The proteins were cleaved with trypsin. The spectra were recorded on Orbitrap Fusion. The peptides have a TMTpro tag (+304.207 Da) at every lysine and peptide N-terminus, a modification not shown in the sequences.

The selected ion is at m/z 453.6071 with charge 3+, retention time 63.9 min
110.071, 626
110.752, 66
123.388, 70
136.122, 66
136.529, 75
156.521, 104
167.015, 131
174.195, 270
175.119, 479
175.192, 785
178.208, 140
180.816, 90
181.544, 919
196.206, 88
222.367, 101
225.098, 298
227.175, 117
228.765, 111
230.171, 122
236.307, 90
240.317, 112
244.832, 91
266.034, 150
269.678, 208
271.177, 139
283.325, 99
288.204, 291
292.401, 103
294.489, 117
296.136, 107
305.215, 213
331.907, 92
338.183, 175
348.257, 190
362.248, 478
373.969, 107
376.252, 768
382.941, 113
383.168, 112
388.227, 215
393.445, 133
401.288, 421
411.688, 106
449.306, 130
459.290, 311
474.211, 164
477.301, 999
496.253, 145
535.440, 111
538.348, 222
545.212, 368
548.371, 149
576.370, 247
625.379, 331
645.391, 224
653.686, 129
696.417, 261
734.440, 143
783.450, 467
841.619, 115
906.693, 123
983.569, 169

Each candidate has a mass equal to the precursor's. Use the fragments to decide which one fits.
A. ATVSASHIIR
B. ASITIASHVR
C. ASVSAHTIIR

Best fit: A
Matched b and y ions: 13 for A, 5 for B and 5 for C.

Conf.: 99%
Identified fragments: 110.071: immonium H, 175.119: y(1), 225.098: SH internal, 227.175: II internal, 269.678: y(4) 2+, 271.177: y(2)-NH3, 288.204: y(2), 296.136: ASH internal, 305.215: cleaved tag, 338.183: SHI internal, 348.257: a(1), 376.252: b(1), 383.168: SASH internal, 401.288: y(3), 449.306: a(2), 459.290: b(2)-H2O, 477.301: b(2), 538.348: y(4), 548.371: a(3), 576.370: b(3), 625.379: y(5), 645.391: b(4)-H2O, 696.417: y(6), 734.440: b(5), 783.450: y(7), 983.569: y(9)